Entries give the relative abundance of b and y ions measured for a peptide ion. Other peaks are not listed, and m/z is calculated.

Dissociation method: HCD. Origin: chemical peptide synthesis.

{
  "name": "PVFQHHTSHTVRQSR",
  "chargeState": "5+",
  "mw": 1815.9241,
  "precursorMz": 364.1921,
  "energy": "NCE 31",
  "data": [[175.119,15.49,"y1"],[197.128,31.74,"b2"],[262.151,5.44,"y2"],[273.659,6.74,"y4^2"],[295.167,6.46,"y7^3"],[323.193,24.76,"y5^2"],[344.197,7.31,"b3"],[357.860,6.18,"y9^3"],[373.717,78.91,"y6^2"],[390.210,12.93,"y3"],[403.546,33.11,"y10^3"],[442.246,22.77,"y7^2"],[449.233,48.56,"y11^3"],[472.255,5.72,"b4"],[485.762,43.26,"y8^2"],[519.267,7.90,"b13^3"],[536.286,81.45,"y9^2"],[540.942,23.78,"y13^3"],[604.816,100.00,"y10^2"],[673.345,35.96,"y11^2"]]
}

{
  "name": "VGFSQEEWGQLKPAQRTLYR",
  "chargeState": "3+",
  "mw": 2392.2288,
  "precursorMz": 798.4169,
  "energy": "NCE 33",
  "data": [[157.097,18.21,"b2"],[175.119,67.33,"y1"],[304.166,18.07,"b3"],[502.785,61.67,"y8^2"],[566.833,24.18,"y9^2"],[623.375,18.79,"y10^2"],[648.299,14.71,"b6"],[687.404,20.78,"y11^2"],[715.915,91.65,"y12^2"],[808.955,100.00,"y13^2"],[873.476,82.32,"y14^2"],[937.997,81.98,"y15^2"],[1002.026,42.09,"y16^2"],[1028.534,14.72,"b18^2"],[1045.542,91.65,"y17^2"],[1119.077,11.36,"y18^2"],[1147.587,33.64,"y19^2"]]
}

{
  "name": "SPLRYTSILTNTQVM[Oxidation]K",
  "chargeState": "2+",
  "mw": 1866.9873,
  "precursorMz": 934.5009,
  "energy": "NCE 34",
  "data": [[147.113,52.59,"y1"],[294.148,90.62,"y2"],[393.217,26.34,"y3"],[516.298,17.46,"b9^2"],[674.367,48.75,"b12^2"],[805.420,23.50,"b7"],[918.504,89.40,"b8"],[1031.588,100.00,"b9"],[1132.636,47.27,"b10"],[1246.679,53.12,"b11"],[1347.727,29.47,"b12"],[1475.785,66.41,"b13"],[1574.854,23.30,"b14"]]
}

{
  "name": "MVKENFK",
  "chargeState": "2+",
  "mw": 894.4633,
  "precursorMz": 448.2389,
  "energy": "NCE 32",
  "data": [[147.113,43.14,"y1"],[231.116,15.27,"b2"],[294.181,7.02,"y2"],[333.184,15.65,"y5^2"],[382.719,16.08,"y6^2"],[408.224,17.03,"y3"],[537.267,39.38,"y4"],[602.297,3.55,"b5"],[665.362,100.00,"y5"],[749.365,3.68,"b6"],[764.430,40.36,"y6"]]
}

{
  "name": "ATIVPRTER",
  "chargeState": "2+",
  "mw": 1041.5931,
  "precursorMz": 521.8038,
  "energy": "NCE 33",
  "data": [[173.092,41.16,"b2"],[175.119,100.00,"y1"],[286.176,15.10,"b3"],[304.162,4.55,"y2"],[329.685,24.28,"y5^2"],[379.219,15.60,"y6^2"],[385.245,3.29,"b4"],[405.209,11.81,"y3"],[435.761,16.46,"y7^2"],[486.285,18.32,"y8^2"]]
}

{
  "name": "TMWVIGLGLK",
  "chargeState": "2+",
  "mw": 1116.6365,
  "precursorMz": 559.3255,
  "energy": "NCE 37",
  "data": [[147.113,28.10,"y1"],[233.095,24.35,"b2"],[260.197,7.77,"y2"],[317.218,37.84,"y3"],[419.175,8.36,"b3"],[430.302,16.13,"y4"],[487.324,72.07,"y5"],[600.408,100.00,"y6"],[699.476,66.36,"y7"],[885.556,76.17,"y8"]]
}